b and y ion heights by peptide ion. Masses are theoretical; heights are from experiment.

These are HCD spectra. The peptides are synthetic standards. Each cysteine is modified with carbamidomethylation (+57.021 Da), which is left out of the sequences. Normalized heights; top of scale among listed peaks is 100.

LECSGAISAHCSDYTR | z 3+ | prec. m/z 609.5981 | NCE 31
[175.119, 10%] = y1
[243.134, 49%] = b2
[403.165, 8%] = b3
[439.230, 29%] = y3
[469.693, 26%] = y7 2+
[505.211, 9%] = y8 2+
[548.727, 36%] = y9 2+
[554.257, 3%] = y4
[605.269, 35%] = y10 2+
[640.788, 18%] = y11 2+
[641.289, 35%] = y5
[669.299, 50%] = y12 2+
[712.815, 78%] = y13 2+
[792.830, 100%] = y14 2+
[801.320, 45%] = y6
[857.351, 23%] = y15 2+
[938.378, 49%] = y7
[1009.416, 24%] = y8
[1096.448, 71%] = y9
[1209.532, 17%] = y10
[1337.590, 6%] = y12

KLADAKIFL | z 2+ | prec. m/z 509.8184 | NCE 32
[132.102, 42%] = y1
[242.186, 20%] = b2
[279.170, 90%] = y2
[313.223, 16%] = b3
[370.737, 7%] = b7 2+
[428.250, 27%] = b4
[444.271, 21%] = b8 2+
[499.287, 100%] = b5
[520.349, 8%] = y4
[591.386, 15%] = y5
[627.382, 48%] = b6
[706.413, 13%] = y6
[740.466, 40%] = b7
[777.451, 51%] = y7
[887.535, 7%] = b8
[890.535, 24%] = y8

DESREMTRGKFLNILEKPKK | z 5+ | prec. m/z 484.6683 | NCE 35
[147.113, 92%] = y1
[186.634, 24%] = y3 2+
[245.077, 17%] = b2
[248.166, 2%] = y6 3+
[250.681, 10%] = y4 2+
[275.208, 30%] = y2
[315.203, 5%] = y5 2+
[371.745, 37%] = y6 2+
[372.261, 100%] = y3
[410.592, 3%] = y10 3+
[428.287, 11%] = y7 2+
[446.547, 4%] = b11 3+
[500.355, 20%] = y4
[522.256, 10%] = b13 3+
[558.014, 4%] = y14 3+
[559.951, 13%] = b14 3+
[595.783, 29%] = b10 2+
[597.645, 6%] = b15 3+
[629.398, 32%] = y5
[669.317, 11%] = b11 2+
[725.859, 17%] = b12 2+
[742.482, 28%] = y6
[782.880, 23%] = b13 2+
[839.422, 10%] = b14 2+
[960.486, 4%] = b16 2+

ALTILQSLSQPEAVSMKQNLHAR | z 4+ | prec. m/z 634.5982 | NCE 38
[175.119, 21%] = y1
[185.128, 43%] = b2
[246.156, 16%] = y2
[286.176, 36%] = b3
[383.215, 24%] = y3
[399.260, 17%] = b4
[433.751, 9%] = y7 2+
[494.261, 18%] = y13 3+
[496.299, 11%] = y4
[499.272, 8%] = y8 2+
[512.344, 5%] = b5
[542.788, 28%] = y9 2+
[592.322, 15%] = y10 2+
[610.342, 22%] = y5
[627.840, 34%] = y11 2+
[692.362, 21%] = y12 2+
[727.435, 5%] = b7
[738.401, 40%] = y6
[740.888, 100%] = y13 2+
[848.433, 11%] = y15 2+
[866.495, 26%] = y7
[904.975, 4%] = y16 2+
[948.491, 9%] = y17 2+
[997.536, 17%] = y8
[1084.568, 49%] = y9
[1183.636, 14%] = y10
[1254.674, 10%] = y11
[1383.716, 4%] = y12
[1480.769, 18%] = y13

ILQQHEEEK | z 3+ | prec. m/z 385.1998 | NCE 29
[147.113, 100%] = y1
[227.175, 11%] = b2
[276.155, 11%] = y2
[336.153, 12%] = y5 2+
[439.722, 14%] = b7 2+
[520.754, 86%] = y8 2+
[534.241, 36%] = y4
[671.299, 41%] = y5
[799.358, 29%] = y6

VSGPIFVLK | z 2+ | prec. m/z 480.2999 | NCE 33
[147.113, 15%] = y1
[187.108, 28%] = b2
[244.129, 1%] = b3
[260.197, 17%] = y2
[358.739, 25%] = y6 2+
[359.265, 16%] = y3
[387.250, 12%] = y7 2+
[454.266, 1%] = b5
[506.334, 40%] = y4
[601.334, 16%] = b6
[619.418, 16%] = y5
[716.471, 21%] = y6
[773.492, 65%] = y7
[860.524, 100%] = y8

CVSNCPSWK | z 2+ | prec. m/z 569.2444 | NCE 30
[147.113, 31%] = y1
[260.106, 22%] = b2
[333.192, 5%] = y2
[517.277, 22%] = y4
[677.308, 11%] = y5
[791.350, 12%] = y6
[878.383, 100%] = y7

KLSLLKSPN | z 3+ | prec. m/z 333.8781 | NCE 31
[133.061, 25%] = y1
[230.114, 100%] = y2
[242.186, 77%] = b2
[317.146, 37%] = y3
[329.218, 59%] = b3
[385.760, 7%] = b7 2+
[442.302, 47%] = b4
[445.241, 38%] = y4
[555.386, 11%] = b5
[558.325, 10%] = y5

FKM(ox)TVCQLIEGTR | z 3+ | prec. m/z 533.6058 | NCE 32
[175.119, 10%] = y1
[276.167, 6%] = y2
[276.171, 6%] = b2
[288.161, 5%] = y5 2+
[333.188, 34%] = y3
[392.180, 4%] = b6 2+
[423.206, 2%] = b3
[456.209, 7%] = b7 2+
[462.231, 82%] = y4
[488.748, 2%] = y8 2+
[512.751, 3%] = b8 2+
[524.254, 5%] = b4
[538.282, 1%] = y9 2+
[575.315, 100%] = y5
[623.322, 11%] = b5
[688.399, 38%] = y6
[726.371, 2%] = y12 2+
[783.353, 5%] = b6
[816.457, 13%] = y7
[911.411, 14%] = b7
[976.488, 5%] = y8
[1024.495, 9%] = b8

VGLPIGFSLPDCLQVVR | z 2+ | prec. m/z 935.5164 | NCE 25
[157.097, 1%] = b2
[175.119, 3%] = y1
[270.181, 2%] = b3
[274.187, 2%] = y2
[367.234, 5%] = b4
[373.256, 2%] = y3
[480.318, 7%] = b5
[493.758, 1%] = y8 2+
[501.314, 2%] = y4
[537.340, 5%] = b6
[550.300, 1%] = y9 2+
[614.398, 1%] = y5
[667.350, 1%] = y11 2+
[684.408, 8%] = b7
[695.861, 1%] = y12 2+
[752.403, 1%] = y13 2+
[771.440, 4%] = b8
[774.429, 3%] = y6
[800.929, 100%] = y14 2+
[857.471, 9%] = y15 2+
[884.524, 8%] = b9
[885.982, 1%] = y16 2+
[889.456, 1%] = y7
[981.577, 1%] = b10
[986.509, 48%] = y8
[1096.604, 1%] = b11
[1099.593, 9%] = y9
[1186.625, 17%] = y10
[1256.634, 1%] = b12
[1333.693, 7%] = y11
[1369.718, 1%] = b13
[1390.715, 14%] = y12
[1497.777, 1%] = b14
[1503.799, 2%] = y13
[1596.845, 1%] = b15
[1600.852, 3%] = y14
[1695.914, 1%] = b16

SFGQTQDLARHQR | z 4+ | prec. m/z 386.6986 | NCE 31
[175.119, 36%] = y1
[220.622, 3%] = y3 2+
[235.108, 28%] = b2
[292.129, 8%] = b3
[298.672, 2%] = y4 2+
[303.178, 11%] = y2
[334.191, 29%] = y5 2+
[390.733, 65%] = y6 2+
[414.539, 2%] = b11 3+
[440.236, 25%] = y3
[448.246, 100%] = y7 2+
[512.276, 38%] = y8 2+
[521.235, 2%] = b5
[562.800, 57%] = y9 2+
[655.340, 8%] = y11 2+

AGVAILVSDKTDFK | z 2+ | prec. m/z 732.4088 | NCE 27
[147.113, 9%] = y1
[228.134, 38%] = b3
[294.181, 44%] = y2
[299.171, 62%] = b4
[409.208, 2%] = y3
[412.255, 42%] = b5
[470.243, 1%] = y8 2+
[510.256, 7%] = y4
[525.340, 26%] = b6
[526.785, 6%] = y9 2+
[583.327, 18%] = y10 2+
[618.845, 32%] = y11 2+
[624.408, 10%] = b7
[638.351, 14%] = y5
[668.380, 8%] = y12 2+
[696.890, 5%] = y13 2+
[753.378, 12%] = y6
[826.467, 2%] = b9
[840.410, 58%] = y7
[939.478, 82%] = y8
[1052.562, 100%] = y9
[1055.609, 1%] = b11
[1165.646, 35%] = y10
[1170.636, 38%] = b12
[1236.683, 18%] = y11
[1317.705, 5%] = b13

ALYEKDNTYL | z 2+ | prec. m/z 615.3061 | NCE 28
[132.102, 23%] = y1
[185.128, 45%] = b2
[295.165, 45%] = y2
[303.168, 4%] = b5 2+
[348.192, 8%] = b3
[396.213, 3%] = y3
[468.227, 8%] = b8 2+
[477.234, 7%] = b4
[523.245, 7%] = y8 2+
[753.378, 30%] = y6
[834.399, 9%] = b7
[882.420, 41%] = y7
[935.447, 69%] = b8
[1045.484, 100%] = y8
[1098.510, 13%] = b9
[1158.568, 3%] = y9